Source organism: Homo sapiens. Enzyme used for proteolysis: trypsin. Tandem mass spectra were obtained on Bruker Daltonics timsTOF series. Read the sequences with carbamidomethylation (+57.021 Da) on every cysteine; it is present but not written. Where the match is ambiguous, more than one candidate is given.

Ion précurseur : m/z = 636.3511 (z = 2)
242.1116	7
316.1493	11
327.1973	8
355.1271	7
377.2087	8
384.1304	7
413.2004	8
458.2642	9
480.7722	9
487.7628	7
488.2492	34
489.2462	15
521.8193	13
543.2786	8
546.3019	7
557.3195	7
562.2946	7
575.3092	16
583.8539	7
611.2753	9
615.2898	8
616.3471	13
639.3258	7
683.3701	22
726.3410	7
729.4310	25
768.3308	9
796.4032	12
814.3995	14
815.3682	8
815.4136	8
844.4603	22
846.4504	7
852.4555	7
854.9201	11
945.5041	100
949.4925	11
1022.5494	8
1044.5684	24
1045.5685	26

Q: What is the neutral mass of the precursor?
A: It is 1270.688 Da, since (m/z − 1.00728) × 2 gives that value.

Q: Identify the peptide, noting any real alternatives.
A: NLVTDLKPQML
Match probability: 99%

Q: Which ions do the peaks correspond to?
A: 945.50 y8, 488.25 y4, 1045.57 y9 13C, 729.43 y6, 1044.57 y9, 844.46 y7, 616.35 y5, 316.15 internal VTD, 327.20 b3, 543.28 b5, 639.33 b6-NH3, 562.29 b10-NH3++

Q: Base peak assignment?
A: That's y8 at m/z 945.5041, in other words the last 8 residues (TDLKPQML), charge 1+.

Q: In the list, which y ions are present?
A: y4, y5, y6, y7, y8 and y9.

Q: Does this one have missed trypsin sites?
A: No, none.